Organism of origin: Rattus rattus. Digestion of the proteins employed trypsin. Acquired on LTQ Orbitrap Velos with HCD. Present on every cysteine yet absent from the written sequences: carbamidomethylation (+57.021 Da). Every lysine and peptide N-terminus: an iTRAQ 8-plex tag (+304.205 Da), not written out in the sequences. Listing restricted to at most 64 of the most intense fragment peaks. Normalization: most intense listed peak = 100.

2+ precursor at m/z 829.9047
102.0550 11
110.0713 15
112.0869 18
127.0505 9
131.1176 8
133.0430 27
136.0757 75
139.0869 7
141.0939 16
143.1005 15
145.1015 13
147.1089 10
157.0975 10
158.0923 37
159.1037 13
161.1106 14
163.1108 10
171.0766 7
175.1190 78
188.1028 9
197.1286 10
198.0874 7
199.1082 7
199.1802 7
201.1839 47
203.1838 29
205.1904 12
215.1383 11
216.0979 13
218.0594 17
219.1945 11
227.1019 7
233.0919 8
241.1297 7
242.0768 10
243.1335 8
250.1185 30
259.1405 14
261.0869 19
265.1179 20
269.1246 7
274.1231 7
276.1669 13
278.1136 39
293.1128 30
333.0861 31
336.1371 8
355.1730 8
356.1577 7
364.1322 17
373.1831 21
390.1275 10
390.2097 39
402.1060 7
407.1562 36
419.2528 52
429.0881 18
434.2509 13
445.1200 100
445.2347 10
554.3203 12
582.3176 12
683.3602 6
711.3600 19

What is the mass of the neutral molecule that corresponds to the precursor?
1657.795 Da, the result of (m/z minus 1.00728) times 2.

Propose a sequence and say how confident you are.
1. NYELLCGDNTR	99%

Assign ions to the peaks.
102.0550 E immonium, 112.0869 R-NH3 immonium, 133.0430 C(cam) immonium, 136.0757 Y immonium, 158.0923 y(1)-NH3, 175.1190 y(1), 259.1405 y(2)-NH3, 276.1669 y(2), 333.0861 internal CGD, 373.1831 y(3)-NH3, 390.2097 y(3), 419.2528 b(1), 554.3203 a(2), 582.3176 b(2), 683.3602 a(3), 711.3600 b(3)

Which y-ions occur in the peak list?
y1, y2 and y3.

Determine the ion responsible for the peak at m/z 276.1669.
It is y(2) at m/z 276.1669: the last 2 residues (TR), charge 1+.

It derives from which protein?
Serotransferrin (TF, Q29443, Bos taurus), residues 245 to 255.

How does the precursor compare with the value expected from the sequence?
The expected m/z is 829.9091, making the error -5.3 ppm.